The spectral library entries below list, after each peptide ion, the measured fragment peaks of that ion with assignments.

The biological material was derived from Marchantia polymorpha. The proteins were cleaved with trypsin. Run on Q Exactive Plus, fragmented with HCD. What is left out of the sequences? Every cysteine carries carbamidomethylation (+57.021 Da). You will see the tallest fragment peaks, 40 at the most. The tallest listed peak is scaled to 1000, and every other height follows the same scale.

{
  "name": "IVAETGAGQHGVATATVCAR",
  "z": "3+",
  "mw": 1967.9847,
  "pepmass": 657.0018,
  "data": [[102.0552,64,"Imm-E"],[110.0716,159,"Imm-H"],[120.0808,52],[129.1025,99],[136.0751,75],[143.1174,49],[147.1124,55],[175.1188,130,"y1"],[185.1646,790,"a2"],[195.0873,90,"int HG"],[201.0862,49,"int AE"],[213.1594,417,"b2"],[249.0976,71],[265.1183,47],[267.1071,103],[284.1960,62,"b3"],[358.1522,44],[429.2705,48],[571.7869,87,"y11^2"],[606.3035,51,"y5"],[638.3935,119],[647.3329,78],[647.8206,75],[664.3284,63,"y13^2"],[677.3321,58,"y6"],[728.3575,212,"y15^2"],[778.3854,99,"y7"],[778.8813,325,"y16^2"],[834.3985,81,"y17-H2O^2"],[843.4030,166,"y17^2"],[849.4249,137,"y8"],[861.4072,47],[869.9186,88,"y18-H2O^2"],[870.4091,72,"y18-NH3^2"],[878.9218,1000,"y18^2"],[927.4207,49],[928.4506,139,"y19^2"],[1005.5149,227,"y10"],[1045.5662,100],[1142.5723,122,"y11"]]
}
Confidence: firm, 99%